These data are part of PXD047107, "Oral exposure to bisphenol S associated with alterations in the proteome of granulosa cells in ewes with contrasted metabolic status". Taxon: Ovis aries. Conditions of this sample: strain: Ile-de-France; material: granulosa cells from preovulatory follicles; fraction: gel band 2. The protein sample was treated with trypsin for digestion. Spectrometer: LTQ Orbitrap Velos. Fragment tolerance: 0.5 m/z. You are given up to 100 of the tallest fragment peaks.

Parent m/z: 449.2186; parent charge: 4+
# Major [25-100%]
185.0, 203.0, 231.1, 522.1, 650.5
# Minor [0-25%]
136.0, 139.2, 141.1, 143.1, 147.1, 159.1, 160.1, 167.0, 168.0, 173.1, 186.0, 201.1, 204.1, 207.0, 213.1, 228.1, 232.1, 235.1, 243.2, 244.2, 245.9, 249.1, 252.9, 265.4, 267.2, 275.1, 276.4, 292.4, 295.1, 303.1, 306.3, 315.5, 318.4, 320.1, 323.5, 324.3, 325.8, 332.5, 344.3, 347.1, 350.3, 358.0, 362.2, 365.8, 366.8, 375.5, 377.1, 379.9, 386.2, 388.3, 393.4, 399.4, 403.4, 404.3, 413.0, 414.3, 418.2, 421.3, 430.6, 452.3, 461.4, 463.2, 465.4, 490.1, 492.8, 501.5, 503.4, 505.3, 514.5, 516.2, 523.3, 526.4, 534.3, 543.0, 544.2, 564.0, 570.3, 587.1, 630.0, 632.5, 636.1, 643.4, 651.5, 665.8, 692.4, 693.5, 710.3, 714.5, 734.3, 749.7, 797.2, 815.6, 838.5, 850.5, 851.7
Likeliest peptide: EDPHAC(cam)YATVFDKLK
Reliability: 55%
Next best: DDPHAC(pam)YATVFDKLK (confidence 35%)
Ions assigned under the best match: {"y1": 147.1, "y3": 388.3, "y4": 503.4, "y5": 650.5, "y7": 850.5, "y8^2": 461.4, "y9^2": 543.0, "b6": 710.3, "y5 M+1": 651.5}